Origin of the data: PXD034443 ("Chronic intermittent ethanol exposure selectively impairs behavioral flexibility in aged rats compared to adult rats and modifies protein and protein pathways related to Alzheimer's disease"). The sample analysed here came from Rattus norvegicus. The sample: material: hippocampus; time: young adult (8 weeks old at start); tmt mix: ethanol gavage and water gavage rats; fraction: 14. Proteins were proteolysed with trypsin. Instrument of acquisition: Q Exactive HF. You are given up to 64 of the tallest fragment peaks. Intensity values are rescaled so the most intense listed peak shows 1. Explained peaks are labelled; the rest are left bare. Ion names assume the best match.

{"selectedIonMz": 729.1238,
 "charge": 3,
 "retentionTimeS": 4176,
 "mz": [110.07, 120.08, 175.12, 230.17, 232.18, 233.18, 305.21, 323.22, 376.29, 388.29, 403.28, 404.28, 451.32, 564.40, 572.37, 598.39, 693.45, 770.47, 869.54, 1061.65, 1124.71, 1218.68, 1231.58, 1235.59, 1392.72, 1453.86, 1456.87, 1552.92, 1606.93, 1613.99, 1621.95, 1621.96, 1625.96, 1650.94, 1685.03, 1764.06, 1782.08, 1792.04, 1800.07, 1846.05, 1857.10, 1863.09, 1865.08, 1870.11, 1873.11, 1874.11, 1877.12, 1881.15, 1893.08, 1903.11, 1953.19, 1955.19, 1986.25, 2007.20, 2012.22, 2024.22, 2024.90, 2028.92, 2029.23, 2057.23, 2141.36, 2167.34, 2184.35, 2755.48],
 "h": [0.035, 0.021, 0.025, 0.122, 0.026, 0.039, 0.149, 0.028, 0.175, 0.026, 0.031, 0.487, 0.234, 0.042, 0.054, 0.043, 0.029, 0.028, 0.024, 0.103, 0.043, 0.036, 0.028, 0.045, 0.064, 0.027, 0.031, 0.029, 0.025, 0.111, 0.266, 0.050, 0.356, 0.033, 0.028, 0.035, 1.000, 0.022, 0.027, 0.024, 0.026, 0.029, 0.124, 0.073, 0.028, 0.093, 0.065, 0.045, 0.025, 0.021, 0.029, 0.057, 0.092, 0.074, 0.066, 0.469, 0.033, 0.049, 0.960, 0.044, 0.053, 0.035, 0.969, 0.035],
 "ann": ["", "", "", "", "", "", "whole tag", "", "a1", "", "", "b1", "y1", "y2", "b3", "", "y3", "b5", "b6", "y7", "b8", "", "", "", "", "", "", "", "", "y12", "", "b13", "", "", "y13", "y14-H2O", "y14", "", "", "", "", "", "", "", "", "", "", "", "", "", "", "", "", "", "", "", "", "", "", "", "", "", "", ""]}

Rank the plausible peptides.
{"(+304.21)-VPAPTVVRPSALELK(+304.21)": 0.99}

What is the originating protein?
Formin-like 1 (Fmnl1, A0A8I5ZYX6), residues 470 to 484.

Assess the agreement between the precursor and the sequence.
Error +0.2 ppm vs. calculated m/z 729.1236.

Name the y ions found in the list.
y1, y2, y3, y7, y12, y13 and y14.

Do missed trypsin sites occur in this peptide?
Missed sites: 0.